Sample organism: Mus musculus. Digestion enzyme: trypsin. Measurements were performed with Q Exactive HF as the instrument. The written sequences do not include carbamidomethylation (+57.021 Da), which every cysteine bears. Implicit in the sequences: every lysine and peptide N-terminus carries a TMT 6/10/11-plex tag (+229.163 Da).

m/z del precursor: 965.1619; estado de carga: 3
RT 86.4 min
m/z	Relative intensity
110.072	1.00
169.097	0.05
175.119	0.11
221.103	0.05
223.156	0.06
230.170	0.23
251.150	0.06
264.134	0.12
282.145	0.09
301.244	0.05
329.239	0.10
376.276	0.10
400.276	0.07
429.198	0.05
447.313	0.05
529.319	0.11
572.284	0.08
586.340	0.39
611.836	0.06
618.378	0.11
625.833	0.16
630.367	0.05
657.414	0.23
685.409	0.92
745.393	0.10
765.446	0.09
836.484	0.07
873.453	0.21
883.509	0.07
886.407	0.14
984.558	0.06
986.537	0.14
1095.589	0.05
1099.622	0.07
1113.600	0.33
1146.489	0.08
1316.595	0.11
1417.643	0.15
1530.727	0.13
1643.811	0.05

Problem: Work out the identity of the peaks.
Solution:
mz,ion
175.119,y1
572.284,y4
886.407,y7
1146.489,y9
1316.595,y11
1417.643,y12
1530.727,y13
1643.811,y14
329.239,b1
400.276,b2
529.319,b3
586.340,b4
685.409,b5
883.509,b7
984.558,b8
1113.600,b9
625.833,b10++
1095.589,b9-H2O
301.244,a1
657.414,a5
223.156,HL-CO internal
251.150,HL internal
429.198,PTTE internal
110.072,imm. H
230.170,intact tag

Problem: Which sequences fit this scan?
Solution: VAEGVPTTEHLLTGLMEGQEYSFR
ID confidence: very high, 99%

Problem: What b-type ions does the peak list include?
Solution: b1, b2, b3, b4, b5, b7, b8, b9 and b10.

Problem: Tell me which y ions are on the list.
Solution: y1, y4, y7, y9, y11, y12, y13 and y14.